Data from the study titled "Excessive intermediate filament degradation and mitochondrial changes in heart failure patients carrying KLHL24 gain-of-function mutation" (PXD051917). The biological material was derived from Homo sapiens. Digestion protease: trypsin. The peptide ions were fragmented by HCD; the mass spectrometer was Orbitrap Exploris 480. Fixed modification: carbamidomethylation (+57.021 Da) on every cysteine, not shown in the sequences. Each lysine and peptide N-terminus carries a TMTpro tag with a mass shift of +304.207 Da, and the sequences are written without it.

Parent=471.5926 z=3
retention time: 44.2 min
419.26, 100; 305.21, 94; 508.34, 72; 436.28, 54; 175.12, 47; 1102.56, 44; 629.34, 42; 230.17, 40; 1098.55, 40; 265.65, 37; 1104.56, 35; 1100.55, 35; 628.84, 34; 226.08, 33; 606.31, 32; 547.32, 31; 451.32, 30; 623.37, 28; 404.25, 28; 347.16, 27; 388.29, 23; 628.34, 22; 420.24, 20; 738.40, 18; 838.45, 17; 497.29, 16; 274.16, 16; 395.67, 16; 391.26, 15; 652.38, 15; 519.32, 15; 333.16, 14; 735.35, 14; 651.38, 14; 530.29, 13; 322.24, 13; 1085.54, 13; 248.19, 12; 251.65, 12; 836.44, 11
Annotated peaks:
mz,ion
451.32,y(1)
508.34,y(2)
623.37,y(3)
738.40,y(4)
419.26,b(1)
547.32,b(2)
530.29,b(2)-NH3
391.26,a(1)
519.32,a(2)
305.21,tag ion
Possible peptides:
1) NQQDDGK (confidence 0.99)
Theoretical neutral mass: 1411.7553 Da
Mass error: +0.5 ppm
Explained intensity: 35%
Bond coverage: 6 of 6
Protein match: Heterogeneous nuclear ribonucleoprotein D-like (HNRNPDL, O14979)
Location: 143-149